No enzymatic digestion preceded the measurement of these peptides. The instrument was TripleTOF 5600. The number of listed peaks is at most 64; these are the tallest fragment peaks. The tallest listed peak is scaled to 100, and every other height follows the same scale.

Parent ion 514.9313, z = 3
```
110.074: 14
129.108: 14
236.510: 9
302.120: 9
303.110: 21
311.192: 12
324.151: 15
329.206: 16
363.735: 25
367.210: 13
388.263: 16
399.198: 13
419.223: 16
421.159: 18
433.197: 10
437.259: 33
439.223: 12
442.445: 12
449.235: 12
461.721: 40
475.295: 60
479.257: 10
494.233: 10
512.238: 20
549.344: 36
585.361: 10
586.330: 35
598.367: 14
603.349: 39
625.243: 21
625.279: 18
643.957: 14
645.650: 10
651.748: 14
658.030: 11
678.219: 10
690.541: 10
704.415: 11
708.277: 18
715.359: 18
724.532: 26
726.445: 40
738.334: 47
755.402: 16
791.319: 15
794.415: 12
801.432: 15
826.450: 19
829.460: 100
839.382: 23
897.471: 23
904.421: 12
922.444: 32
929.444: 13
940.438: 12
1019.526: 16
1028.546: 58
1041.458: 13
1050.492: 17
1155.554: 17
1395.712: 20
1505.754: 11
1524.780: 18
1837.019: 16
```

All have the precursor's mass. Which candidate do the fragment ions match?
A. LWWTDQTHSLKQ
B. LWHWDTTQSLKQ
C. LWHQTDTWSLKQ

Choose B, LWHWDTTQSLKQ. Matched b and y ions per candidate: 4 for A, 9 for B and 5 for C.

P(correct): 99%
Assignments: 475.295 [y4] | 738.334 [b5] | 461.721 [b7-H2O(2+)] | 603.349 [y5] | 586.330 [y5-NH3] | 922.444 [b7-H2O] | 839.382 [b6] | 715.359 [y11(2+)] | 1155.554 [b9] | 1050.492 [b8-H2O] | 388.263 [y3] | 419.223 [b3-H2O] | 110.074 [imm. H] | 940.438 [b7] | 704.415 [y6] | 585.361 [y5-H2O]